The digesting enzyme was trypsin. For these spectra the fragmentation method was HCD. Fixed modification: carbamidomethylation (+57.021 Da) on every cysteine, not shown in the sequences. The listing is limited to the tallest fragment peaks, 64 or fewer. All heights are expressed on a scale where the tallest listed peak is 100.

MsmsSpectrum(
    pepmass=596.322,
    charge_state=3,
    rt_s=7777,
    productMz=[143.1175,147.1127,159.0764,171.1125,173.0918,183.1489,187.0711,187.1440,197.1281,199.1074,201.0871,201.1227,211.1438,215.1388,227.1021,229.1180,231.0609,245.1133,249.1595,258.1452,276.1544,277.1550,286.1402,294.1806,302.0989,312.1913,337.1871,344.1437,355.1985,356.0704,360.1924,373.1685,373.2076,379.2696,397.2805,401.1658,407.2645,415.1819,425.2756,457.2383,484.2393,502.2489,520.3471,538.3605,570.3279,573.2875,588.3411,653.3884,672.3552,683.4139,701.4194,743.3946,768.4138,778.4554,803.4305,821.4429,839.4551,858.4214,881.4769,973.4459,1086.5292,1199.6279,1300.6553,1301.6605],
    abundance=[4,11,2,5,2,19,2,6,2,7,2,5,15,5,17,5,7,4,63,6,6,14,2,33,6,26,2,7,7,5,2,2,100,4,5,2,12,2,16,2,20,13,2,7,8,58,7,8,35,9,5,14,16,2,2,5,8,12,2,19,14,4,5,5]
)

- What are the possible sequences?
  YIPLTILDDAVAEPEK
How sure: firm, 99%

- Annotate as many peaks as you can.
  373.2076 is y3 | 249.1595 is a2 | 573.2875 is y5 | 672.3552 is y6 | 294.1806 is internal PLT-H2O | 312.1913 is internal PLT | 484.2393 is y4-H2O | 183.1489 is internal IP-CO | 973.4459 is y9 | 227.1021 is internal EP | 425.2756 is internal IPLT | 211.1438 is internal IP | 277.1550 is b2 | 743.3946 is y7 | 1086.5292 is y10 | 502.2489 is y4 | 858.4214 is y8 | 147.1127 is y1 | 683.4139 is b6-H2O | 570.3279 is b5-H2O | 653.3884 is internal PLTILD | 344.1437 is internal LDD | 231.0609 is internal DD | 588.3411 is b5 | 538.3605 is internal PLTIL | 355.1985 is y3-H2O | 199.1074 is internal EP-CO | 276.1544 is y2 | 258.1452 is y2-H2O | 302.0989 is internal DDA | 187.1440 is internal LT-CO | 229.1180 is internal LD | 1301.6605 is y12 iso1 | 201.1227 is internal LD-CO | 215.1388 is internal LT | 1300.6553 is y12 | 171.1125 is internal AV | 701.4194 is b6 | 143.1175 is internal AV-CO | 1199.6279 is y11 | 187.0711 is internal DA | 201.0871 is internal AE | 415.1819 is internal LDDA | 173.0918 is internal AE-CO | 286.1402 is internal DAV | 159.0764 is internal DA-CO | 197.1281 is internal LT-H2O | 401.1658 is internal DDAV | 803.4305 is y15-H2O^2

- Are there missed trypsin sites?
  It has none.

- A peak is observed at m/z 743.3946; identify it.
  Peak m/z 743.3946 -> y7: the last 7 residues (AVAEPEK), charge 1+.

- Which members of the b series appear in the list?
  b2, b5 and b6.

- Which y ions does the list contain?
  y1, y2, y3, y4, y5, y6, y7, y8, y9, y10, y11 and y12.